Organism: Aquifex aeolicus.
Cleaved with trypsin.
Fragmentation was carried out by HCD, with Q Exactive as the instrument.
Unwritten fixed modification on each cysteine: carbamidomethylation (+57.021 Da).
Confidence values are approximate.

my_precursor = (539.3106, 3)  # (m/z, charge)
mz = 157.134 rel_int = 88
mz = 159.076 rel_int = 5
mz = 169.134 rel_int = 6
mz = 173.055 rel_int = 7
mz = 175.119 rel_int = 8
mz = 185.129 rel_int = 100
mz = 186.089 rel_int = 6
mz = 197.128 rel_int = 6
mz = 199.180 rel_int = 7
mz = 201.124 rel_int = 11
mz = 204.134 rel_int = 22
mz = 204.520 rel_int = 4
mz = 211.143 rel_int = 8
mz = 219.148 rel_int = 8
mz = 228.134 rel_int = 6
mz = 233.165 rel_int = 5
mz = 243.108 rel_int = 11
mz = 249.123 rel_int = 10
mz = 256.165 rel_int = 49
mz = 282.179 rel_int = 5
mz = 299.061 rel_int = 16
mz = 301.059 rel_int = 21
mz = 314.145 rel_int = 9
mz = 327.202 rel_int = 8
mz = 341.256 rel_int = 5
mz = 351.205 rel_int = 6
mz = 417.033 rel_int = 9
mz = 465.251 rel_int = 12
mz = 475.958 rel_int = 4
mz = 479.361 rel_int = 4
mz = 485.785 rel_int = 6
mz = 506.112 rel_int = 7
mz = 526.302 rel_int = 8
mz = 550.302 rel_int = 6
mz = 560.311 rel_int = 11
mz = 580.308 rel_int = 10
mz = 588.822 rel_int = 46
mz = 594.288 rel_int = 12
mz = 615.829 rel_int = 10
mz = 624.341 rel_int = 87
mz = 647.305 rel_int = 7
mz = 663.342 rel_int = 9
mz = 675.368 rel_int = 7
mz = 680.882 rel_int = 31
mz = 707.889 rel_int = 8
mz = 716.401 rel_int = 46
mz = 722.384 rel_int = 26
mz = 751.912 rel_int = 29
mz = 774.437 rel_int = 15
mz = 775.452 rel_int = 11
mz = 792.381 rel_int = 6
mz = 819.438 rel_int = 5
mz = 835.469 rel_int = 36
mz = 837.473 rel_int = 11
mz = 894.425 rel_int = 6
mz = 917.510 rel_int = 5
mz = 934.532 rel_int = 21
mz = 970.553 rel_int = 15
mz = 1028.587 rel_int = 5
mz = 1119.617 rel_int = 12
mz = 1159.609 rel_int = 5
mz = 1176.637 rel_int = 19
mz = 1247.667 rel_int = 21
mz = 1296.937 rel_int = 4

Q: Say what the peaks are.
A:
204.134,y(2) +GK
351.205,y(3) +F
465.251,y(4) +N
594.288,y(5) +E
722.384,y(6) +K
835.469,y(7) +L
934.532,y(8) +V
1119.617,y(10) +GQ
560.311,y(10)^2
1176.637,y(11) +G
588.822,y(11)^2
1247.667,y(12) +A
624.341,y(12)^2
680.882,y(13)^2 +L
716.401,y(14)^2 +A
185.129,b(2) +IA
256.165,b(3) +A
917.510,y(8)-NH3
1159.609,y(11)-NH3
580.308,y(11)-NH3^2
615.829,y(12)-NH3^2
707.889,y(14)-NH3^2
157.134,a(2)
186.089,internal-GQ
228.134,internal-QV
243.108,internal-GGQ
314.145,internal-AGGQ
327.202,internal-AALA
341.256,internal-VLK

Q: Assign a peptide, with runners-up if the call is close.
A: IAALAGGQVLKENFGK (99%)

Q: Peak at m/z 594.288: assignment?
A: m/z 594.288 corresponds to y(5), i.e. the last 5 residues (ENFGK), charge 1+.